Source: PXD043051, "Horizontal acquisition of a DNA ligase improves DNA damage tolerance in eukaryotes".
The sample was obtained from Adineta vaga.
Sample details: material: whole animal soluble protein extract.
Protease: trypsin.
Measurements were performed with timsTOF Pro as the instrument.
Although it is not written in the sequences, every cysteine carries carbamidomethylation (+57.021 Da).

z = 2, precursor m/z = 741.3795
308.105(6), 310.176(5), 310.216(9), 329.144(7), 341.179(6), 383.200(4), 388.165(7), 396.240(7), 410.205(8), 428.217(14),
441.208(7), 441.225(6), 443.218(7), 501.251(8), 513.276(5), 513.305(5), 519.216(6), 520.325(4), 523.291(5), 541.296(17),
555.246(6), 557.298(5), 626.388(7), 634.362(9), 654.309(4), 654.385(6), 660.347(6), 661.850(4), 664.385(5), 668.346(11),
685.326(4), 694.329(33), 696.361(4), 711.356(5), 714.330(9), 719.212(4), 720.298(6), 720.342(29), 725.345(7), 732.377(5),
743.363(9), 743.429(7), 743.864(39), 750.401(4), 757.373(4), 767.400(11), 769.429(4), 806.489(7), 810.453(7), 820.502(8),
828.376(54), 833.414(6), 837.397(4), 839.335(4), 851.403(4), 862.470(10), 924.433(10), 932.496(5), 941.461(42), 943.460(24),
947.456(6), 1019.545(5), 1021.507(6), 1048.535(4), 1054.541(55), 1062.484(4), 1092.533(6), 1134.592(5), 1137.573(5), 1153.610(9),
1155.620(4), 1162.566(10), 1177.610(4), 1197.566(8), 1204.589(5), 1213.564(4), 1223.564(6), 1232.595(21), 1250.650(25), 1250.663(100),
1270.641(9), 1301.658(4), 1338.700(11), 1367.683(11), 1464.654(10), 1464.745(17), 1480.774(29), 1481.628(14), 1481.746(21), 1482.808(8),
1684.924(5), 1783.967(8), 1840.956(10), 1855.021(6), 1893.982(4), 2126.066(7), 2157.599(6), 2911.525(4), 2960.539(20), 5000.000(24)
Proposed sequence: SGSPVLLNCLMYK (secure, 99%)
Modified residues: only the fixed ones | Molecular formula: C65H108N16O19S2 | Monoisotopic mass: 1480.7418 Da | Mass error: +1.8 ppm | Explained intensity: 37% | Bonds covered: 7 of 12 | Measured neutral mass: 1480.744 Da
Annotated peaks:
310.176,y2
329.144,b4
341.179,int(GSPV)
388.165,int(LNC)
410.205,b5-H2O
428.217,b5
501.251,int(LLNC)
513.305,a6
523.291,b6-H2O
541.296,b6
626.388,a7
654.385,b7
660.347,y11-H2O^2
714.330,y5
732.377,parent-H2O^2
828.376,y6
924.433,y7-NH3
941.461,y7
1054.541,y8
1153.610,y9
1250.663,y10
1481.746,parent